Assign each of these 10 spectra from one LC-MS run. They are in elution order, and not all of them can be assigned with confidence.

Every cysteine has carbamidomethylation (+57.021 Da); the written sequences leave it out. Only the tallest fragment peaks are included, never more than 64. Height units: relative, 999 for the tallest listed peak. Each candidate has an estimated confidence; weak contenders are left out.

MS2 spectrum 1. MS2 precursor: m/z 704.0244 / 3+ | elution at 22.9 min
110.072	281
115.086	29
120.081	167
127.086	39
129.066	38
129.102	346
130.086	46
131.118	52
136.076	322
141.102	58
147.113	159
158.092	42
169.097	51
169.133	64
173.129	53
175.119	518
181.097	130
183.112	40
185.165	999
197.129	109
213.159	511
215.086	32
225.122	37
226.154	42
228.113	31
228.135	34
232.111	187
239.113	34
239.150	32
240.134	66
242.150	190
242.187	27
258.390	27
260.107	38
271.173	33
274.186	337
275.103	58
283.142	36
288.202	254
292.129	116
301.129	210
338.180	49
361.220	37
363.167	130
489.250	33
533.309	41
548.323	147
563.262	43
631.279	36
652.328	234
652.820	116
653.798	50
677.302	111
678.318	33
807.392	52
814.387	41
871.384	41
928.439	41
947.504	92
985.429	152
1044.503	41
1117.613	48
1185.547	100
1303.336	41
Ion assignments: none
Putative peptide: no confident match
Neutral mass: 2109.051 Da

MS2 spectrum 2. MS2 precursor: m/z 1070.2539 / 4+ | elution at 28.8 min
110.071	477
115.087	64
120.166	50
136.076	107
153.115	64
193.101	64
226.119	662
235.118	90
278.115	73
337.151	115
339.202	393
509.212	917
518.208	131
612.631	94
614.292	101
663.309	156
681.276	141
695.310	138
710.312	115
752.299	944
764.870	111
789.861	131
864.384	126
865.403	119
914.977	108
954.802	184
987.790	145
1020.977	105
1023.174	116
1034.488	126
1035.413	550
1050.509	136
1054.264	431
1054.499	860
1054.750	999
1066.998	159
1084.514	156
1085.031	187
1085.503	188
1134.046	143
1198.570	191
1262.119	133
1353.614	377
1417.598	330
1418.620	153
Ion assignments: 509.212 is y4+; 752.299 is y6+; 1035.413 is y9+; 518.208 is y9++; 1084.514 is y20++; 1134.046 is y21++; 1262.119 is y23++; 278.115 is b2+; 681.276 is b5+; 1417.598 is b12+; 1198.570 is b21++; 1353.614 is b12-CH4SO+; 337.151 is a3+; 339.202 is internal PQL; 110.071 is imm(H); 136.076 is imm(Y)
Putative peptide: YNSCRPNM[Oxidation]ALGHPQLQQVTSPSRPSHAVIPADQDCSSR
Certainty: 90%
Formula: C176H281N59O60S3
Mass error: -1.1 ppm
Species: Homo sapiens
Neutral mass: 4276.986 Da

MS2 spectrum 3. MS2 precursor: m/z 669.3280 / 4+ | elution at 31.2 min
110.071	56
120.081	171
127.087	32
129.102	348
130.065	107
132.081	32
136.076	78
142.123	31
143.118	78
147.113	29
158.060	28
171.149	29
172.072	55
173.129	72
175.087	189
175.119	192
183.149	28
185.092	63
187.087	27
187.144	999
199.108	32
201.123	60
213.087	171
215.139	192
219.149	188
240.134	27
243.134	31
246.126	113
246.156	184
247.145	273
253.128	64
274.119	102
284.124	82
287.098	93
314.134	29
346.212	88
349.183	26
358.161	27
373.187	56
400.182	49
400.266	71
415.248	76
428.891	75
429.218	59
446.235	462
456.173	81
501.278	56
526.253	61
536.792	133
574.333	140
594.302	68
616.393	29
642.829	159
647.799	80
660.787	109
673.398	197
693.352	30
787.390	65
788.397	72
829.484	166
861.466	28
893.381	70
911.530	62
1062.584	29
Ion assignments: none
Putative peptide: unassigned
Neutral mass: 2673.283 Da

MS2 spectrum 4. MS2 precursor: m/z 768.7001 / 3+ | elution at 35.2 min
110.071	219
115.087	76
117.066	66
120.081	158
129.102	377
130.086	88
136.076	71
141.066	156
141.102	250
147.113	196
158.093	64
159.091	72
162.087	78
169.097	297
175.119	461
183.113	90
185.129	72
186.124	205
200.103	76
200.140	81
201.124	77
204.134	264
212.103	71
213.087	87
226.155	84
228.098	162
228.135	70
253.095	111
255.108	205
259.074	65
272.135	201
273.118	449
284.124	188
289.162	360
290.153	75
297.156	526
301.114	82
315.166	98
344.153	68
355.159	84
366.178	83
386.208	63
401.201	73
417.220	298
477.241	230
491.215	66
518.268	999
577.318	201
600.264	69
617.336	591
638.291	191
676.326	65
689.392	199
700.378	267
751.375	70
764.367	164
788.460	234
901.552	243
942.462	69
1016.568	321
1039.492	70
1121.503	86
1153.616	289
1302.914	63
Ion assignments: 175.119 is y1+; 289.162 is y2+; 417.220 is y3+; 518.268 is y4+; 617.336 is y5+; 764.367 is y6+; 284.124 is b3+; 355.159 is b4+; 158.093 is y1-NH3+; 272.135 is y2-NH3+; 751.375 is y13-NH3++; 297.156 is internal PAQ; 344.153 is internal TQN; 401.201 is internal DTLA; 600.264 is internal PAQTSD
Putative peptide: ADPAQTSDTLALNNQM[Oxidation]VTQNR
Certainty: 90%
Formula: C92H154N30O37S
Mass error: -1.2 ppm
Species: Homo sapiens
Neutral mass: 2303.078 Da

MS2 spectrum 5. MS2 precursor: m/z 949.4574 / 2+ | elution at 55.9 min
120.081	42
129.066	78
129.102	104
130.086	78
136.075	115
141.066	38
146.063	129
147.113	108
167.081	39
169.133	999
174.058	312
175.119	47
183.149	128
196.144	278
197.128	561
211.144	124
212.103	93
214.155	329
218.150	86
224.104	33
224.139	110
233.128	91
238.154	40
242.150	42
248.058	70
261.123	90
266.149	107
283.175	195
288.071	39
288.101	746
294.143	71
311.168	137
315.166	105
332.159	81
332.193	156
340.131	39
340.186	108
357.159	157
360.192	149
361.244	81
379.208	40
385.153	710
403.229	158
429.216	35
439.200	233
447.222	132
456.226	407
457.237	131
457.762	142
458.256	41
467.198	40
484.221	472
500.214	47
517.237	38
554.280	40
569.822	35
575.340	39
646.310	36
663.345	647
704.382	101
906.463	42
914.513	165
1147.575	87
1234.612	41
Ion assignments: none
Putative peptide: unidentified
Neutral mass: 1896.900 Da

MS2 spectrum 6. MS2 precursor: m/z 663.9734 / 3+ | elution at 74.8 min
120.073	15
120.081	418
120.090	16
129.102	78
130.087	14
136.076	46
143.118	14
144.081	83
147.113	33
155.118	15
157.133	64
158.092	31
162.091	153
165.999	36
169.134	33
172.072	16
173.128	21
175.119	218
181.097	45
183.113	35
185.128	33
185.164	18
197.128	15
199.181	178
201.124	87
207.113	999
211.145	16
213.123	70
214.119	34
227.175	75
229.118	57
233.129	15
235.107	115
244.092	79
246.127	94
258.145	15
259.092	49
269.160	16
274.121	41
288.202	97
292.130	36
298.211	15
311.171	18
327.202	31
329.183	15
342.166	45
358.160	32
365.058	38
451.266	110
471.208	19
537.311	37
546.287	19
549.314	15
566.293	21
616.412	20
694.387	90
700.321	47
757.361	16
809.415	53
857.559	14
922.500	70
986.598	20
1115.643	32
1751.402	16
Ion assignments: none
Putative peptide: no confident match
Neutral mass: 1988.898 Da

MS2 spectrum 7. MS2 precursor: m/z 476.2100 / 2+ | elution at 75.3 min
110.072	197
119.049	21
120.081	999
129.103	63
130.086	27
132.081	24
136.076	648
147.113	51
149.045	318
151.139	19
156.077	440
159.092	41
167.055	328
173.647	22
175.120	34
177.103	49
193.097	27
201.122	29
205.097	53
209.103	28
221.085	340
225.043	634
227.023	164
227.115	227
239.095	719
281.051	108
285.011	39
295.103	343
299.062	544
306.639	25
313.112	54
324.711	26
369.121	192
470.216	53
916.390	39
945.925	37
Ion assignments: none
Putative peptide: no confident match
Neutral mass: 950.405 Da

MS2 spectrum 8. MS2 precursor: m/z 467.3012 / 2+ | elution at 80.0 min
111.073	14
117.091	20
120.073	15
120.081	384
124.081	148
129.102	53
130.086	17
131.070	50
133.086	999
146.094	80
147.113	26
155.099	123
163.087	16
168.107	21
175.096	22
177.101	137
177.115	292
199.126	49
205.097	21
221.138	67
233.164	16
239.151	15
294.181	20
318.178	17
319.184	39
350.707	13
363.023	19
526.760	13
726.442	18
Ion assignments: none
Putative peptide: unidentified
Neutral mass: 932.588 Da

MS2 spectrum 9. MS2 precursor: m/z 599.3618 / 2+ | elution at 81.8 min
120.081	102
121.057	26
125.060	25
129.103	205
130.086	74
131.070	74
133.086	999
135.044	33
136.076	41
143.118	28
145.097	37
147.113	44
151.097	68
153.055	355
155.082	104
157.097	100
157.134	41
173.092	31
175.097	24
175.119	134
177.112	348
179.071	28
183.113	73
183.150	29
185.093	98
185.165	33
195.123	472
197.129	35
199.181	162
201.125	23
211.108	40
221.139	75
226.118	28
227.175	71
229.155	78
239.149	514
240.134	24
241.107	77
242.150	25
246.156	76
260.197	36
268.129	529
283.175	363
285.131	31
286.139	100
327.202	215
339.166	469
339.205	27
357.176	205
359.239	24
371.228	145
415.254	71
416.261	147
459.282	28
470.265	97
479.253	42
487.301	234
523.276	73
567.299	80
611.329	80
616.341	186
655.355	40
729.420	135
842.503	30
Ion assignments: 175.119 is y1+; 246.156 is y2+; 359.239 is y3+; 173.092 is b2+; 357.176 is b4+; 470.265 is b5+; 155.082 is b2-H2O+; 339.166 is b4-H2O+; 145.097 is a2+; 242.150 is a3+
Putative peptide: ATPSLRGRLAR
Certainty: 65%
Runners-up: other, probability 35%
Neutral mass: 1196.709 Da

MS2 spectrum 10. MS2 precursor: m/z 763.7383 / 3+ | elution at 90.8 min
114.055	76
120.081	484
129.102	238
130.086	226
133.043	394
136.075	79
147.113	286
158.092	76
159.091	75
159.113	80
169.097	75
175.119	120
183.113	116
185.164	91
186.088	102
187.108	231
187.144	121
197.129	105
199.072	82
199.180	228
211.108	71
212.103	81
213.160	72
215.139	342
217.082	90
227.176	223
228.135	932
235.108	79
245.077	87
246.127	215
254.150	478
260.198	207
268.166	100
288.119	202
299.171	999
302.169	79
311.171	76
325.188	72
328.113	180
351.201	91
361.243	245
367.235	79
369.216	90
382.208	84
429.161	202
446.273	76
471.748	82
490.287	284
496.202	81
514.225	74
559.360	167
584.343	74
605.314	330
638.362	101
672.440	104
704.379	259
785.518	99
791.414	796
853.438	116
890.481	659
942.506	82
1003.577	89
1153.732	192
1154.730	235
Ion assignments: 147.113 is y1+; 260.198 is y2+; 361.243 is y3+; 490.287 is y4+; 605.314 is y5+; 704.379 is y6+; 791.414 is y7+; 890.481 is y8+; 1003.577 is y9+; 853.438 is y16++; 228.135 is b2+; 299.171 is b3+; 584.343 is b6+; 129.102 is y1-H2O+; 130.086 is y1-NH3+; 211.108 is b2-NH3+; 158.092 is internal NA-CO; 159.113 is internal VS-CO; 169.097 is internal VS-H2O; 185.164 is internal IV-CO; 186.088 is internal NA; 187.108 is internal VS; 187.144 is internal LT-CO; 197.129 is internal LT-H2O; 199.072 is internal SE-H2O; 199.180 is internal LI-CO; 213.160 is internal IV; 215.139 is internal LT; 217.082 is internal SE; 227.176 is internal LI; 245.077 is internal DE; 288.119 is internal ASE; 133.043 is imm(C(cam))
Putative peptide: INALTAASEAACLIVSVDETIK
Certainty: 99%
Formula: C98H169N25O35S
Mass error: -0.1 ppm
Species: Homo sapiens
Neutral mass: 2288.193 Da
Likely co-fragmented peptide: ASITPGTILIILTGR, charge 2, m/z 763.47; its peaks: 175.119 is y1+; 446.273 is y4+; 559.360 is y5+; 672.440 is y6+; 1153.732 is y11+

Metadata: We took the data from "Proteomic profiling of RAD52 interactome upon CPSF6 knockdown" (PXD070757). The sample was prepared from Homo sapiens. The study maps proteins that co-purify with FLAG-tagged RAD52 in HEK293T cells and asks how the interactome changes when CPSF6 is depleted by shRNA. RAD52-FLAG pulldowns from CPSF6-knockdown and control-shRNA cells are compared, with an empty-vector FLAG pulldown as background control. Cells lysed in HEPES/Triton buffer, anti-FLAG M2 agarose immunoprecipitation, SDS elution, short SDS-PAGE run, in-gel trypsin digestion, nanoLC-MS/MS on Q Exactive. The sample: strain: HEK293T; material: cells; genotype: control shRNA; treatment: RAD52-FLAG bait; extract: anti-FLAG immunoprecipitation. Enzyme: trypsin. MS2 spectra: HCD, acquired on Q Exactive.